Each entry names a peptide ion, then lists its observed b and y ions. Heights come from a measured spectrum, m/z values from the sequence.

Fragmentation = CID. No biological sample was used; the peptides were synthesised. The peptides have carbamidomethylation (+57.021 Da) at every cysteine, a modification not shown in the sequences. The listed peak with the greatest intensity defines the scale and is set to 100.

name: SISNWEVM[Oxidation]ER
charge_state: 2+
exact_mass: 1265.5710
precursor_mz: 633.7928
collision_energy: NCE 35
productMz: [201.1234, 288.1554, 304.1616, 340.1576, 402.1983, 433.1973, 451.1969, 490.2187, 533.7347, 550.2654, 588.2776, 590.2768, 679.3079, 717.3203, 816.3887, 865.3873, 963.4241, 979.4302, 1066.4623, 1092.4667]
i: [11, 7, 11, 5, 6, 12, 51, 6, 76, 55, 34, 12, 100, 9, 6, 51, 5, 22, 89, 4]
assignment: ["b2", "b3", "y2", "y5²⁺", "b4", "y6²⁺", "y3", "y7²⁺", "y8²⁺", "y4", "b5", "y9²⁺", "y5", "b6", "b7", "y6", "b8", "y7", "y8", "b9"]

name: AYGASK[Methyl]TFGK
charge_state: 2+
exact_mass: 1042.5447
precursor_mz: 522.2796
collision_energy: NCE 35
productMz: [204.1343, 235.1077, 292.1292, 341.2001, 351.2027, 363.1663, 376.7187, 405.2294, 450.1983, 452.2504, 486.7611, 594.3610, 681.3930, 693.3566, 752.4301, 809.4516, 840.4250, 897.4465]
i: [4, 12, 16, 1, 4, 3, 6, 66, 1, 5, 44, 5, 31, 6, 11, 100, 10, 8]
assignment: ["y2", "b2", "b3", "y6²⁺", "y3", "b4", "y7²⁺", "y8²⁺", "b5", "y4", "y9²⁺", "y5", "y6", "b7", "y7", "y8", "b8", "b9"]

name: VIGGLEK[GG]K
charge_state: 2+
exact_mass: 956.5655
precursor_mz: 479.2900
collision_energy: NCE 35
productMz: [147.1128, 213.1598, 270.1812, 327.2027, 373.2138, 389.2507, 406.2372, 429.7558, 440.2867, 518.2933, 569.3293, 631.3774, 688.3988, 745.4203, 811.4672, 858.5043]
i: [1, 20, 3, 5, 11, 6, 1, 18, 11, 16, 4, 5, 6, 100, 3, 2]
assignment: ["y1", "b2", "b3", "b4", "y6²⁺", "y2", "b7²⁺", "y7²⁺", "b5", "y3", "b6", "y4", "y5", "y6", "b7", "y7"]

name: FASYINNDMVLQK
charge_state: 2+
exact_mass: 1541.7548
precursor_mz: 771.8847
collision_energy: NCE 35
productMz: [275.1714, 306.1448, 388.2554, 424.2207, 469.2082, 487.3239, 537.7842, 582.2922, 618.3643, 619.3159, 662.8319, 696.3351, 698.3505, 733.3913, 810.3781, 847.4342, 925.4050, 961.4772, 1056.4456, 1074.5612, 1155.5139, 1237.6245, 1268.5980, 1324.6566, 1396.6566]
i: [6, 7, 33, 2, 5, 17, 11, 21, 10, 9, 37, 5, 4, 15, 3, 19, 7, 100, 5, 45, 20, 13, 7, 11, 11]
assignment: ["y2", "b3", "y3", "y7²⁺", "b4", "y4", "y9²⁺", "b5", "y5", "y10²⁺", "y11²⁺", "b6", "y12²⁺", "y6", "b7", "y7", "b8", "y8", "b9", "y9", "b10", "y10", "b11", "y11", "b12"]

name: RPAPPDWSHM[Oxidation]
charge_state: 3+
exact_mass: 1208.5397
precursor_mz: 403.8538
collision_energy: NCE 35
productMz: [166.0532, 195.5757, 211.6292, 254.1611, 260.1555, 288.6154, 303.1122, 317.6690, 325.1983, 346.1288, 390.1442, 394.6552, 410.7086, 422.2510, 454.2247, 478.7002, 519.3038, 522.7542, 527.2266, 576.2235, 634.3307, 691.2504, 788.3032]
i: [26, 3, 17, 32, 15, 25, 12, 100, 3, 3, 60, 83, 14, 91, 5, 29, 3, 38, 2, 55, 35, 25, 5]
assignment: ["y1", "y3²⁺", "b4²⁺", "b2", "b5²⁺", "y4²⁺", "y2", "b6²⁺", "b3", "y5²⁺", "y3", "y6²⁺", "b7²⁺", "b4", "b8²⁺", "y8²⁺", "b5", "b9²⁺", "y9²⁺", "y4", "b6", "y5", "y6"]